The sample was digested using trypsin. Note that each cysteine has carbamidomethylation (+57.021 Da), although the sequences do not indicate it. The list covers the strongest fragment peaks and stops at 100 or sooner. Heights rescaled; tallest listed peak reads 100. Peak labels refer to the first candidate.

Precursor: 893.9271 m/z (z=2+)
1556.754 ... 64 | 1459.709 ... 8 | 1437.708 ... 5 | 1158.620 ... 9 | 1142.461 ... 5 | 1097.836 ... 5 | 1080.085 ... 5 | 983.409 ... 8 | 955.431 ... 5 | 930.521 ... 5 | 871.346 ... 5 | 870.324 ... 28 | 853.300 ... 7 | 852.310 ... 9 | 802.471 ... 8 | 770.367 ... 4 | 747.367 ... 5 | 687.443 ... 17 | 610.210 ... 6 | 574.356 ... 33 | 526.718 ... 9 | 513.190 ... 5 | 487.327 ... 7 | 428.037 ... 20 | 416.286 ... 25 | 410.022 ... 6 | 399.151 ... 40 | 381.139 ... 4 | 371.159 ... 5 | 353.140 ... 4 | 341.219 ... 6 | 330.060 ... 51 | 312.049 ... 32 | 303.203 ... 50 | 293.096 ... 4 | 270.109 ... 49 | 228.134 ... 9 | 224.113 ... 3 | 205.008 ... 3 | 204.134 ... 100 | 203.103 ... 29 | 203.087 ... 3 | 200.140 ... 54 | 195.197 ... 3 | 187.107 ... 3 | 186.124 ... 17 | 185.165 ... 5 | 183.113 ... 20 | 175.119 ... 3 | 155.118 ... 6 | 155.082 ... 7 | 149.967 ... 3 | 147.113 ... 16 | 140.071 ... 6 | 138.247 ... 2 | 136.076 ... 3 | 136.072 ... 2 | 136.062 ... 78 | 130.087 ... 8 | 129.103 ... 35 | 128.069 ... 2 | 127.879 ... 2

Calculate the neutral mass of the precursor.
M = (m/z − 1.00728) × 2 = 1785.840 Da.

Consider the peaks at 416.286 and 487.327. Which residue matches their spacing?
The match is alanine (A): gap 71.041, residue mass 71.037.

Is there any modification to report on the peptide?
No modification to report.

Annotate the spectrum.
147.11  y1 +K
204.13  y2 +G
303.20  y3 +V
416.29  y4 +L
487.33  y5 +A
574.36  y6 +S
687.44  y7 +I
802.47  y8 +D
930.52  y9 +Q
1158.62  y11 +NN
1459.71  y14 +GDE
1556.75  y15 +P
129.10  y1-H2O
130.09  y1-NH3
186.12  y2-H2O
187.11  y2-NH3
770.37  y15-NH3++
203.10  a2
270.11  PGD internal
341.22  ALVG internal
399.15  EPGD internal

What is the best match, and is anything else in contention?
TEPGDENNQDISALVGK [near certain, 99%]

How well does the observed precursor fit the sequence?
Theoretical m/z 893.9263; mass error +0.9 ppm.

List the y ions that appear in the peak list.
y1, y2, y3, y4, y5, y6, y7, y8, y9, y11, y14 and y15.

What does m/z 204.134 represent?
m/z 204.134 is labelled y2, which refers to the last 2 residues (GK), charge 1+.